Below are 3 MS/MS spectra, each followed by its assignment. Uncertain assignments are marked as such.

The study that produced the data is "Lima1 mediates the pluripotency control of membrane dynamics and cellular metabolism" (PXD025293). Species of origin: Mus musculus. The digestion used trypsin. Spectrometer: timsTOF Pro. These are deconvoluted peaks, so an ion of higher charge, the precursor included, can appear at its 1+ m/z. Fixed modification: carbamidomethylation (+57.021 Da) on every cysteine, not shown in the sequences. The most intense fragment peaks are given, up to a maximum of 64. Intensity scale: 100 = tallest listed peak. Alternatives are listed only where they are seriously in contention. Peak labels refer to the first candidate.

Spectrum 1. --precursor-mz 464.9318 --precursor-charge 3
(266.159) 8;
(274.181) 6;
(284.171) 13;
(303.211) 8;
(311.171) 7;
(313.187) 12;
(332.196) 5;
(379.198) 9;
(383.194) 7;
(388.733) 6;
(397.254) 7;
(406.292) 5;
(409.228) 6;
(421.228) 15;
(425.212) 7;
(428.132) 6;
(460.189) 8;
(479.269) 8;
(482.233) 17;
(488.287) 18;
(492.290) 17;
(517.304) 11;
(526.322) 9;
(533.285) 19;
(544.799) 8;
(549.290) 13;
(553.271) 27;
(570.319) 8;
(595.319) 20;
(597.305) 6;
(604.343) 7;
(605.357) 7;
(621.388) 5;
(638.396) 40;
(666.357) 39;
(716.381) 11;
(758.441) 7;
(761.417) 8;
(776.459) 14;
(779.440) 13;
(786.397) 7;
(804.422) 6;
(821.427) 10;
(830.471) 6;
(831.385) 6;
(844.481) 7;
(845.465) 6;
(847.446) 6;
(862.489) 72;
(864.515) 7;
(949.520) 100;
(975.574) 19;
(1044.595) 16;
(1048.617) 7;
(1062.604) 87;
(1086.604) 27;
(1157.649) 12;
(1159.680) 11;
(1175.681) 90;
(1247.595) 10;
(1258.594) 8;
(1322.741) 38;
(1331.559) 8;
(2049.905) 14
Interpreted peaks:
862.49,y8
949.52,y9 +S
1062.60,y10 +L
266.16,b5++
517.30,b10++
844.48,y8-H2O
845.47,y8-NH3
1044.60,y10-H2O
313.19,b3-H2O
303.21,a3
Best match: KTTLSSSVTKNAR (very weak)

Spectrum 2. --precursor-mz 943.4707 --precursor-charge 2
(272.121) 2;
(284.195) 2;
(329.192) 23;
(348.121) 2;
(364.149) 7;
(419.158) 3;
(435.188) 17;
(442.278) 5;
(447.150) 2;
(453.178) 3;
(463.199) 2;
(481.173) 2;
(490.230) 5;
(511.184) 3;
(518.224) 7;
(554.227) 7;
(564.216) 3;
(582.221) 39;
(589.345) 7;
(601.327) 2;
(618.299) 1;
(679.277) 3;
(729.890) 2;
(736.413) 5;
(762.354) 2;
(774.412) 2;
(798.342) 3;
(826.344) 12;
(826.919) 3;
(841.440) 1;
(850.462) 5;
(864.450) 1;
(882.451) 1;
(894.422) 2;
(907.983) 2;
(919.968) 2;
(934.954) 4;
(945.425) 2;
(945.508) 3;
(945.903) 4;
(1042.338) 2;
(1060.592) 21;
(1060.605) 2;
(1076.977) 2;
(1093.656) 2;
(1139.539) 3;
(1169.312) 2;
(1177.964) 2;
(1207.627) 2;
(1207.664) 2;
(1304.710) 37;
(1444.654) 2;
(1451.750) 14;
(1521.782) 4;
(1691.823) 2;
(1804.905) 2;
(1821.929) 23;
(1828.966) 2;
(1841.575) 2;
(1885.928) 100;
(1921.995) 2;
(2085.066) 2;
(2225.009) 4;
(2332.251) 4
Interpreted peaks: no assignments
Best match: no confident match

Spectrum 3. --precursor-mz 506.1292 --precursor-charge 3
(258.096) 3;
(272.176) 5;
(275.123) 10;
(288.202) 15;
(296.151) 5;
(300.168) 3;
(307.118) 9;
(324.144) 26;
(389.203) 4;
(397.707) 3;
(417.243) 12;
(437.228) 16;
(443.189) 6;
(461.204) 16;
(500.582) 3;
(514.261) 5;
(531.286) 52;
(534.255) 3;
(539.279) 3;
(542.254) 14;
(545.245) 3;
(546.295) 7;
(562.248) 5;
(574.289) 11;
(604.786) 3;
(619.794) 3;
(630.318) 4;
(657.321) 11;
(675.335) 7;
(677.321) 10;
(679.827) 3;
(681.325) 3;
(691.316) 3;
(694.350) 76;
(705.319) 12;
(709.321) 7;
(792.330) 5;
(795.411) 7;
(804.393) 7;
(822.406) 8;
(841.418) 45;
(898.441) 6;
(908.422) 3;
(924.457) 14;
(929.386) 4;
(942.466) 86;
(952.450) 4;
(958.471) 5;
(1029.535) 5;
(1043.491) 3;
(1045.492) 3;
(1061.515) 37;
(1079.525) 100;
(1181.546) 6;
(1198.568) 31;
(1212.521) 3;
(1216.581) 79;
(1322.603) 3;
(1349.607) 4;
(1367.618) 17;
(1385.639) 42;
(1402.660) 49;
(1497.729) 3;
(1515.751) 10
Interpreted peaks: no assignments
Best match: none found